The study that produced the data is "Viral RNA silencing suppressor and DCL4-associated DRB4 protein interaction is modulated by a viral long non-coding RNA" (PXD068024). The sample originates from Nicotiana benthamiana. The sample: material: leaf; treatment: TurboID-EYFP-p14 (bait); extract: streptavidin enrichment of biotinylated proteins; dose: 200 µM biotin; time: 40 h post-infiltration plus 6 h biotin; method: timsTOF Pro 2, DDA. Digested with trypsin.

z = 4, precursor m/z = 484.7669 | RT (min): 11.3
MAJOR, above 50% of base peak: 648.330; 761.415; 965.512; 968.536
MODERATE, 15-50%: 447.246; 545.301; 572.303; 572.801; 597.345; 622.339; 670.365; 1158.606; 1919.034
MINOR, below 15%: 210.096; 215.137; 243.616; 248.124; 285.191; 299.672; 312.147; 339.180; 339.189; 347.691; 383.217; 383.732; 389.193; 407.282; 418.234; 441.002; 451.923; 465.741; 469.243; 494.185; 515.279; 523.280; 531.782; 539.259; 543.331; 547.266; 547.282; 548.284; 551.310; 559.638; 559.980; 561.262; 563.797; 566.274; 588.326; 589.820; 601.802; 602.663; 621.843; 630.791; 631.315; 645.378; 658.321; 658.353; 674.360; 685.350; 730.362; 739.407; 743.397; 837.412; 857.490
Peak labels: 215.137 internal-LT; 339.180 b6-NH3 2+; 418.234 y3; 447.246 y12 3+; 531.782 b10 2+; 547.282 y4; 563.797 y10-NH3 2+; 572.303 y10 2+; 588.326 b11 2+; 597.345 b5; 621.843 y11 2+; 648.330 y5; 670.365 y12 2+; 743.397 y6-H2O; 761.415 y6; 965.512 b9; 1158.606 b11-NH3
What it could be:
1. NKKPEPVDGPLLTERDK: secure, 99%
Precursor mass error: -2.1 ppm
Explained intensity: 47%
Measured neutral mass: 1935.038 Da
Order not fixed by the main ion series: N1-E5, D8-G9, R15-K17